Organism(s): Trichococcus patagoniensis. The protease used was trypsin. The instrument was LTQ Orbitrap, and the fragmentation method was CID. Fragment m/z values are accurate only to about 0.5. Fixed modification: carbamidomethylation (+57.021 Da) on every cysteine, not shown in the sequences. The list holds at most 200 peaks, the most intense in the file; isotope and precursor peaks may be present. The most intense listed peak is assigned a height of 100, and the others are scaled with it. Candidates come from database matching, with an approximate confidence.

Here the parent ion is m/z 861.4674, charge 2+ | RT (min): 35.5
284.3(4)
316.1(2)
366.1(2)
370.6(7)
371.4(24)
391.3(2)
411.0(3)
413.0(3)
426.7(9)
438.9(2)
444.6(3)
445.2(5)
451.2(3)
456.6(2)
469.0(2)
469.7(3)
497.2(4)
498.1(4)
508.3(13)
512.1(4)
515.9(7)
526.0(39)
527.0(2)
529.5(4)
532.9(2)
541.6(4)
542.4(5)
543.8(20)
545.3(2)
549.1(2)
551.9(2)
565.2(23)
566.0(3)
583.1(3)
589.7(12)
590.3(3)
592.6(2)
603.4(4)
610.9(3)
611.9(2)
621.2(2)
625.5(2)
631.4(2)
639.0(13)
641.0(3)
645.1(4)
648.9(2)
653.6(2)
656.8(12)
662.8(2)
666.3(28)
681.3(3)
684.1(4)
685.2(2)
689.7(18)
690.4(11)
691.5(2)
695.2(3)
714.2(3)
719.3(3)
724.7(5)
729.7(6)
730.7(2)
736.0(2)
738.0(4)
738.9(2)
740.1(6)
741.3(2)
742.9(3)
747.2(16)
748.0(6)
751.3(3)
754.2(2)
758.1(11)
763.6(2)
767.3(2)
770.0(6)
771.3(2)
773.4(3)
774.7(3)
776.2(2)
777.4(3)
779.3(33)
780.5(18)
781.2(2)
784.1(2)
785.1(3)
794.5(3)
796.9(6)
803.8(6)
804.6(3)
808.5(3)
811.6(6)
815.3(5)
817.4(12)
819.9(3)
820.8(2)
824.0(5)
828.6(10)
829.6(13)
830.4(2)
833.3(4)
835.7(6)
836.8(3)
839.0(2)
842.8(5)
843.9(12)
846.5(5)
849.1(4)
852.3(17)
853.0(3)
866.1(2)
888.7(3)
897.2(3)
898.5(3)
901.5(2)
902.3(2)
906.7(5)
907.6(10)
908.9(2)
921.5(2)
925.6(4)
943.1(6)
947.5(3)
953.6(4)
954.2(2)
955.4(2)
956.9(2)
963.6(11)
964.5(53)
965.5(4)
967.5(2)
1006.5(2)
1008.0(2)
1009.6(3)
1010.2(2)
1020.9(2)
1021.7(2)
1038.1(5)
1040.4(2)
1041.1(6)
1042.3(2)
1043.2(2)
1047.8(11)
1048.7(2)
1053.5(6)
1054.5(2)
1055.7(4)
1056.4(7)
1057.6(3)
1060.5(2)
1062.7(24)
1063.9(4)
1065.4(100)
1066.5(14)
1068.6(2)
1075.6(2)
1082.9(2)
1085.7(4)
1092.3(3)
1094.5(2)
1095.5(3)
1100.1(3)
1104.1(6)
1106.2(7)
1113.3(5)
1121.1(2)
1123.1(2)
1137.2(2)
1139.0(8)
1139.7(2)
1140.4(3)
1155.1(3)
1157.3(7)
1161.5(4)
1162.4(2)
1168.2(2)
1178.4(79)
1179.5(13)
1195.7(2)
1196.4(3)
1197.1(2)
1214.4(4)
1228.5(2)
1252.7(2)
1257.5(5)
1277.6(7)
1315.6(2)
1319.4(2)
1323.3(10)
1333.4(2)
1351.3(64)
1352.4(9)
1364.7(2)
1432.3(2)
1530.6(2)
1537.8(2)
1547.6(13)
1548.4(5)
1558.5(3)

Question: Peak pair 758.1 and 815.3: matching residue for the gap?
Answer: Observed difference: 57.2. Matching residue: glycine (G). Residue mass: 57.0.

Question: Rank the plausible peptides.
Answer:
1. DIDTVITGQITGHPVR: 99%

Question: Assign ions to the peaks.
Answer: 508.3 [y4], 526.0 [b5-H2O], 527.0 [b5-H2O 13C], 565.2 [y5], 566.0 [y5 13C], 589.7 [y11 2+], 639.0 [b6-H2O or y12 2+], 666.3 [y6], 689.7 [y13 2+], 747.2 [y14 2+], 758.1 [b7], 779.3 [y7], 815.3 [b8], 852.3 [precursor-H2O 2+], 907.6 [y8], 964.5 [y9], 965.5 [y9 13C], 1056.4 [b10], 1065.4 [y10], 1066.5 [y10 13C], 1140.4 [b11-NH3], 1178.4 [y11], 1179.5 [y11 13C], 1214.4 [b12], 1277.6 [y12], 1351.3 [b13], 1352.4 [b13 13C], 1547.6 [b15], 1548.4 [b15 13C]